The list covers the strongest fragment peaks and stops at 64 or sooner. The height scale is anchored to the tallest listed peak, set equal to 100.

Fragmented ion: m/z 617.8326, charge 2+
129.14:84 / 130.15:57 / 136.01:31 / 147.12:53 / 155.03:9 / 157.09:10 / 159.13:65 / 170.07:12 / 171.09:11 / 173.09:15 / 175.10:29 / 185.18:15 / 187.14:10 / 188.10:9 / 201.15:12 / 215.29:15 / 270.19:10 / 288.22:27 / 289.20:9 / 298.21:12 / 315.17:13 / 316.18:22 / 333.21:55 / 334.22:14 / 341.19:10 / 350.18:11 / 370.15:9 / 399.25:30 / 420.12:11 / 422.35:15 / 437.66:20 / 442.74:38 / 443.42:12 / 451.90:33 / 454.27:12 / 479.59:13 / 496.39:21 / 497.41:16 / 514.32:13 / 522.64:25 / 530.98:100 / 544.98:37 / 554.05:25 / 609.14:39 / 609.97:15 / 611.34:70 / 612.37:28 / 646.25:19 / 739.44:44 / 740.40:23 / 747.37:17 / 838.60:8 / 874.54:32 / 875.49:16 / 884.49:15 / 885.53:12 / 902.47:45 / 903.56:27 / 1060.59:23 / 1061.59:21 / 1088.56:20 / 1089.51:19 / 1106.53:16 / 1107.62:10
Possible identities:
1) LERPDKYWK (99%)
PTMs: none | Chemical formula: C58H87N15O15 | Theoretical neutral mass: 1233.6506 Da | Share of listed intensity explained: 50% | Backbone bonds with an ion: 5 of 8 | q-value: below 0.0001 | Order not fixed by the main ion series: L1-R3, K6-Y7
Explained peaks: y1-H2O = 129.14, imm(Y) = 136.01, y1 = 147.12, imm(W) = 159.13, y2-H2O = 315.17, y2-NH3 = 316.18, y2 = 333.21, b3 = 399.25, b7++ = 451.90, b4 or y3 = 496.39, b8++ = 544.98, precursor-H2O++ = 609.14, b5 = 611.34, b5 isotope = 612.37, y5 = 739.44, y5 isotope = 740.40, b7-H2O = 884.49, b7 = 902.47, b7 isotope = 903.56, a8 = 1060.59, b8 = 1088.56

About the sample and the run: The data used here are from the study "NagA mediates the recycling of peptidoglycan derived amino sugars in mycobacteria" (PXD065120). In terms of species, the sample is from Mycolicibacterium smegmatis. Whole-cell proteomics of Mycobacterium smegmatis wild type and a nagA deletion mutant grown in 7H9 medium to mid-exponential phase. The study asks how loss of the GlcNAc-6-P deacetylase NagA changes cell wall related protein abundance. Protein digestion was performed with trypsin. The data come from Orbitrap Fusion. Low-resolution MS/MS; allow 0.5 m/z on fragment masses.